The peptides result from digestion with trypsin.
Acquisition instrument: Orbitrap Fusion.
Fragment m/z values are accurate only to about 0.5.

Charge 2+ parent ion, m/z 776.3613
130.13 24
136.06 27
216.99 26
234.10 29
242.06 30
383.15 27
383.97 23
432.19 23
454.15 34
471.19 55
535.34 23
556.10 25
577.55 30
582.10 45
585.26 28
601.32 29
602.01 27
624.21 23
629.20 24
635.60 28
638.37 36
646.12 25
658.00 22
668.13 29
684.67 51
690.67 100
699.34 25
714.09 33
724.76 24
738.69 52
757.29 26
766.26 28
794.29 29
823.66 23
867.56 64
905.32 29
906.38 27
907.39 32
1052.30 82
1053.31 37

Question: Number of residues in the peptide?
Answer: A total of 14 residues.

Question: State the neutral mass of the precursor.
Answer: The expression (m/z − 1.00728) × 2 evaluates to 1550.708 Da.

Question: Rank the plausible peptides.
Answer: LASEVFC[+57.0215]SGFYGSK
How sure: almost certain

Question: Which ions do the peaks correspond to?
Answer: {"y1-NH3": 130.13, "Y immonium": 136.06, "y2-NH3": 216.99, "y2": 234.10, "b4-H2O": 383.15, "y4": 454.15, "y5": 601.32, "b6-H2O": 629.20, "y12(2+)": 684.67, "y8": 905.32, "y9": 1052.30, "y9 iso1": 1053.31}